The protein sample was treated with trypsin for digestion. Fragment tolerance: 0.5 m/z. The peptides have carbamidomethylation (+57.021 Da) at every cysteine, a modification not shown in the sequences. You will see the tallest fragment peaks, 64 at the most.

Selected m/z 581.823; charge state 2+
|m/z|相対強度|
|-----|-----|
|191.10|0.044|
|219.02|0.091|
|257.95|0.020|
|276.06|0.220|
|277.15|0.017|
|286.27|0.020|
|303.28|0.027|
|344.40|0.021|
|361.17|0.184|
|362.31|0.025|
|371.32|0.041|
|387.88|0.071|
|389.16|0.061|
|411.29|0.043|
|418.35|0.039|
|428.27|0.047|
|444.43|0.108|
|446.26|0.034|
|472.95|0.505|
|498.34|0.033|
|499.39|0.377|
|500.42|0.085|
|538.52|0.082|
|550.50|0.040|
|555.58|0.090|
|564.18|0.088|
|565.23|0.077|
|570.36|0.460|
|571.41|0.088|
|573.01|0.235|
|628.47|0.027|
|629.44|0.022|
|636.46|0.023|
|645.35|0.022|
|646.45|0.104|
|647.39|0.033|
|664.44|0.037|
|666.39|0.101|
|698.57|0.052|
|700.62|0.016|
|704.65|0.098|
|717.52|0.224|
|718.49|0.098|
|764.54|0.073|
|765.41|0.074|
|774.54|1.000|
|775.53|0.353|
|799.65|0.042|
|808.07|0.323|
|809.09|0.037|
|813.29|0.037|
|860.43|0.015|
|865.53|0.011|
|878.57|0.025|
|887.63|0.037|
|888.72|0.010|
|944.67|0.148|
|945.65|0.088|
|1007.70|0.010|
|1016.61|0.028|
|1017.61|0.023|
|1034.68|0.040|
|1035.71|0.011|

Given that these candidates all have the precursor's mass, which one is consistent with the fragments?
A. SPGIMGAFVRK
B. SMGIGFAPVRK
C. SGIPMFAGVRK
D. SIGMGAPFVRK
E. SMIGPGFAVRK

Answer: B

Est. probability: 99%
Peak identities: a2 at 191.10, b2 at 219.02, b3 at 276.06, y2 at 303.28, a4 at 361.17, b4-H2O at 371.32, y7^2 at 387.88, b4 at 389.16, a5 at 418.35, b5-H2O at 428.27, y8^2 at 444.43, b5 at 446.26, y9^2 at 472.95, y4 at 499.39, y4 isotope at 500.42, y10^2 at 538.52, y5 at 570.36, y5 isotope at 571.41, prec-H2O^2 at 573.01, a7 at 636.46, b7-H2O at 646.45, b7-H2O isotope at 647.39, b7 at 664.44, y6 at 717.52, y6 isotope at 718.49, y7 at 774.54, y7 isotope at 775.53, b9 at 860.43, y8 at 887.63, y8 isotope at 888.72, y9 at 944.67, y9 isotope at 945.65, b10 at 1016.61